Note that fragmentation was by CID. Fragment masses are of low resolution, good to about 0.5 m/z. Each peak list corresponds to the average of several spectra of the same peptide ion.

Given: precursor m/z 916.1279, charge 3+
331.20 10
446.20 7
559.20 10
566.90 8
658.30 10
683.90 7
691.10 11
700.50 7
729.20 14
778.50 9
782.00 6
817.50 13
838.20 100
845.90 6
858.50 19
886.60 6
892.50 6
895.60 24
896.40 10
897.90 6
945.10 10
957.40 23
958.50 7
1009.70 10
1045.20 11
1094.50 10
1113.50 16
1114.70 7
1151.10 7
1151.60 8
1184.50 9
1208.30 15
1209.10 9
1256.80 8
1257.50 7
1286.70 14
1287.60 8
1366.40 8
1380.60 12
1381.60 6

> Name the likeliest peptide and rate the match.
FSPGYM(ox)AM(ox)AHQLPVAGVVEAVIDGVR (confidence 99%)

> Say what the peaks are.
838.20 y24^3 | 895.60 b17^2 | 957.40 y9 | 858.50 y8 | 1113.50 y11 | 1208.30 y23^2 or b23^2 | 1286.70 b25^2 | 729.20 y7 | 817.50 b15^2 | 1380.60 y14 | 691.10 y14^2 | 1045.20 b20^2 | 658.30 y6 | 945.10 b18^2 | 1009.70 b19^2 | 559.20 y5 | 331.20 y3 | 1094.50 b21^2 | 1184.50 y12 | 1256.80 y24^2 | 1366.40 b12 | 1151.10 b22^2 | 958.50 y9 M+1 | 446.20 y4 | 1114.70 y11 M+1 | 782.00 b14^2 | 1381.60 y14 M+1 | 845.90 b16^2

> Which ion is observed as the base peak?
m/z: 838.20 | Ion: y24^3 | Description: the last 24 residues (PGYMAMAHQLPVAGVVEAVIDGVR), charge 3+

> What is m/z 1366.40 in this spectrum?
The m/z 1366.40 peak is b12, meaning the first 12 residues (FSPGYMAMAHQL), charge 1+.

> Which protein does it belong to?
Adenosine deaminase (add, P22333), residues 99 to 124.

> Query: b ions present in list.
b12, b14, b15, b16, b17, b18, b19, b20, b21, b22 and b25.